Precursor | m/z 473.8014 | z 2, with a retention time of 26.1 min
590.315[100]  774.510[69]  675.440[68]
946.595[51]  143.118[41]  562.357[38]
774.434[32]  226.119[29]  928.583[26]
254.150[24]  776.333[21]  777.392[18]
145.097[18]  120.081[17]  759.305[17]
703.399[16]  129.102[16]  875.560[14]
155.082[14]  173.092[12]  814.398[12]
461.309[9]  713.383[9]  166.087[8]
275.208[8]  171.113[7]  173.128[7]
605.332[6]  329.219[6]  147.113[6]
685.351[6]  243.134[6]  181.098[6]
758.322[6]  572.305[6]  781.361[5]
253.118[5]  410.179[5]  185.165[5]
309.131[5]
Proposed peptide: ATVLTSVKK [secure, 99%]
Mods: none; Formula: C42H79N11O13; Calculated mass: 945.5859 Da; From protein: FACT complex subunit SPT16 (SUPT16H, Q9Y5B9); Protein positions: 415-423; Species: Homo sapiens
Fragment ions:
| m/z | ion |
|---|---|
| 774.510 | y7 |
| 675.440 | y6 |
| 946.595 | precursor |
| 562.357 | y5 |
| 254.150 | b3-H2O |
| 145.097 | a2 |
| 129.102 | y1-H2O |
| 875.560 | y8 |
| 155.082 | b2-H2O |
| 173.092 | b2 |
| 461.309 | y4 |
| 275.208 | y2 |
| 329.219 | y6-H2O++ |
| 147.113 | y1 |
Probably mixed in: ATALPTGTSK [z=2] - y6 590.315, y7 703.399, b8 713.383, y8 774.434

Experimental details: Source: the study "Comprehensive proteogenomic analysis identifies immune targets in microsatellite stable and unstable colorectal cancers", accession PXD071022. Sample species: Homo sapiens. Sample conditions: material: primary tumor tissue (colon); clinical group: colorectal adenocarcinoma; extract: HLA class I peptides (W6/32 immunoprecipitation). The experiment did not involve protease digestion of the sample. For these measurements the instrument was Orbitrap Ascend.